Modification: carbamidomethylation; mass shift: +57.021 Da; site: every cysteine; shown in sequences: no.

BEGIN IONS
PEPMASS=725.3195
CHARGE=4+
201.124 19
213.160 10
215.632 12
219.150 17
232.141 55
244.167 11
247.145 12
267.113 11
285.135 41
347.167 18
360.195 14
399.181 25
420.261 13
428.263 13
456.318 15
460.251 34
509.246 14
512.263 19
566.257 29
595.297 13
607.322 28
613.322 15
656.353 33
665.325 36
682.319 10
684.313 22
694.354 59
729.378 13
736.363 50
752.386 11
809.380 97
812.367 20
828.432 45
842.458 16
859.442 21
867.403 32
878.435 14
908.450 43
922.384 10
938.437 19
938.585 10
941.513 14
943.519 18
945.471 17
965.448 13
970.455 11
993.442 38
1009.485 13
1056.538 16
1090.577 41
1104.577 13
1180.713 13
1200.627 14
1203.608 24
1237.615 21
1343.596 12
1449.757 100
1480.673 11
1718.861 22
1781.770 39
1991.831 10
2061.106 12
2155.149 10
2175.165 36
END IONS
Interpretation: FHNIGDQTGFGEDHCQFVDSFLDGR - 0.99
PTMs: only the fixed ones
Molecular formula: C126H176N36O42S
Error: +0.9 ppm
Matched intensity: 38%
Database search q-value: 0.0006
Protein: ABI family, member 3 (NESH) binding protein b isoform X1 (abi3bpb, A0AC58IDH4)
Observed mass: 2897.249 Da
Order not fixed by the main ion series: F1-H2, G5-D6, G11-D13, C15-Q16, G24-R25
Peak assignments: 232.141 = y2, 347.167 = y3, 460.251 = y4, 607.322 = y5, 694.354 = y6, 809.380 = y7, 908.450 = y8, 1343.596 = y11, 1480.673 = y12, 1781.770 = y15, 993.442 = y17²⁺, 285.135 = b2, 399.181 = b3, 512.263 = b4, 684.313 = b6, 812.367 = b7, 970.455 = b9, 922.384 = b16²⁺

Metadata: Species: Danio rerio. Homogenized mandible tissue protein (200 µg) digested by FASP with LysC and trypsin, C18 desalted; nanoUPLC 180 min reversed-phase gradient on Q Exactive HF, positive ESI, Top15 data-dependent HCD. The sample: material: regenerating mandible tissue. Peptides were produced with trypsin as the protease. Source instrument: Q Exactive HF. Charge deconvolution was applied to those fragments whose charge was readable.